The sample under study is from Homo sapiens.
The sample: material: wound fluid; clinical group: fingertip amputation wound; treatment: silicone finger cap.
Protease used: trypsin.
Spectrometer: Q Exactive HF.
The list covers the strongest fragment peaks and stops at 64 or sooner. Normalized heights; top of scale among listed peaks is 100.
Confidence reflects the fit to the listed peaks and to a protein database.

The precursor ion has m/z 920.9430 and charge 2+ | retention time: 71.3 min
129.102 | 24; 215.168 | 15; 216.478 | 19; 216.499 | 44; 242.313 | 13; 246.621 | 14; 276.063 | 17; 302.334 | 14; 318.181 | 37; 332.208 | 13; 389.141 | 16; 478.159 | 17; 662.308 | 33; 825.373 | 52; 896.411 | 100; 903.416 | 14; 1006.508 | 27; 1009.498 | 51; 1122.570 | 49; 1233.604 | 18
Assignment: TTDC[Carbamidomethyl]LQLLAYGNQESK
Estimated confidence: moderate
Other possibilities: TTDC[Carbamidomethyl]LQILAYGNQESK (very low)
Precursor neutral mass: 1839.871 Da
Peak assignments for the first candidate:
ion	m/z
y1-H2O	129.10
int(DC[Carbamidomethyl])	276.06
b4	478.16
y6	662.31
y7	825.37
y8	896.41
y9	1009.50
y10	1122.57
y11-NH3	1233.60